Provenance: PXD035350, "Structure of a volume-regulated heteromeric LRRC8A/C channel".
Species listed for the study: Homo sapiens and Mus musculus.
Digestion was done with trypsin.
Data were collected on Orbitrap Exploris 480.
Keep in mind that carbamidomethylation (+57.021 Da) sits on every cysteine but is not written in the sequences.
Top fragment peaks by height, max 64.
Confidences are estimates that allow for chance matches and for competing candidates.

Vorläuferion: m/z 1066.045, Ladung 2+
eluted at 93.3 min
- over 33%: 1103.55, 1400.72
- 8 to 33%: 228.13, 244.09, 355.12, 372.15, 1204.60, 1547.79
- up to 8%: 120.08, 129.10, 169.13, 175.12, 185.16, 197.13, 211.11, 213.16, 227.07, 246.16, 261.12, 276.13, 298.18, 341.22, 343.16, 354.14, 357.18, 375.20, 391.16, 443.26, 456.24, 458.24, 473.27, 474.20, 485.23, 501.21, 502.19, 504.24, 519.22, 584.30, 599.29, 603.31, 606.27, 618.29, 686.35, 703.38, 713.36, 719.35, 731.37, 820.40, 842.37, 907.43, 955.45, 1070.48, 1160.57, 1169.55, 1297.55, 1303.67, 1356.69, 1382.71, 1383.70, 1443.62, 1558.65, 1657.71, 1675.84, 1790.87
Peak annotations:
y1+ +R 175.12
y2+ +A 246.16
y3+ +E 375.20
y5+ +CA 606.27
y6+ +L 719.35
y7+ +T 820.40
y8+ +S 907.43
y10+ +PV 1103.55
y11+ +T 1204.60
y12+ +V 1303.67
y13+ +P 1400.72
y14+ +F 1547.79
y15+ +Q 1675.84
y16+ +D 1790.87
b2+ +LV 213.16
b3+ +Q 341.22
b4+ +D 456.24
b5+ +Q 584.30
b6+ +F 731.37
y13-H2O+ 1382.71
y13-NH3+ 1383.70
b6-H2O+ 713.36
a2+ 185.16
a6+ 703.38
int PV-CO 169.13
int PV 197.13
int VQ 228.13
int QD 244.09
int QF 276.13
int PVT 298.18
int VQD 343.16
int QDQ 372.15
int DQF 391.16
int QDQF 519.22
immonium F 120.08
Possible sequences:
  LVQDQFPVTPVSTLCAEAR, 99%
Mods: only the fixed ones | Elemental formula: C93H151N25O30S | Monoisotopic mass: 2130.0779 Da | Explained intensity: 78% | Bond coverage: 15 of 18 | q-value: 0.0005 | Source protein: Vacuolar protein sorting-associated protein 51 homolog (VPS51, Q9UID3) | Precursor neutral mass: 2130.075 Da | Order not fixed by the main ion series: L1-V2, P10-V11, C15-A16